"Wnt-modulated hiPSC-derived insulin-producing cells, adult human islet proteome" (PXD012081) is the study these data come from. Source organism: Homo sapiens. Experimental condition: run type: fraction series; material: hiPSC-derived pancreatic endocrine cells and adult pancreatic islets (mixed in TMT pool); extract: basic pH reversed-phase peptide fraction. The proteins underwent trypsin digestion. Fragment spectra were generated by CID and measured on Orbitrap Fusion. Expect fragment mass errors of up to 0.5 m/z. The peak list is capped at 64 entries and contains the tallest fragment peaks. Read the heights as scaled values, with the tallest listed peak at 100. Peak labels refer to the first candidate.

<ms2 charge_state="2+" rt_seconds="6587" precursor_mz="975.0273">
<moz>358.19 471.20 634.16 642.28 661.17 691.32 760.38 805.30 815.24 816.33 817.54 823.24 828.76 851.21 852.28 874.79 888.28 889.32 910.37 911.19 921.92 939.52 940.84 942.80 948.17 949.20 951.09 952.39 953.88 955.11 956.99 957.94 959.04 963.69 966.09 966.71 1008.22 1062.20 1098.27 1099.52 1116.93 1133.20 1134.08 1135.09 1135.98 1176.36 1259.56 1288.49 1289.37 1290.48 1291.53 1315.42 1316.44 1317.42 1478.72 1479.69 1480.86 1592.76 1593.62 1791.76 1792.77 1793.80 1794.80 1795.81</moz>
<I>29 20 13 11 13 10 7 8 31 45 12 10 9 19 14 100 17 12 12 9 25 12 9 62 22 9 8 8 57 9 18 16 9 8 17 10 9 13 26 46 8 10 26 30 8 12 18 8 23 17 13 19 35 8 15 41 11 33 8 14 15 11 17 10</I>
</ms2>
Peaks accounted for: y7 661.17, y10 888.28, y12 1098.27, y14 1315.42, y15 1478.72, b1 358.19, b2 471.20, b3 634.16, b4 691.32, b5 851.21, b6 948.17, b10 1288.49, a5 823.24, p-H2O++ 966.09, y10 isotope 889.32, b6 isotope 949.20
Ranking:
  (+229.16)-QIYGC(+57.02)PLGGIGGGTITR	very likely, 90%
Molecular formula: C82[13C]4H142N23[15N]O25S | Backbone bonds with an ion: 8 of 16 | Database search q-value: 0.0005 | Precursor neutral mass: 1948.040 Da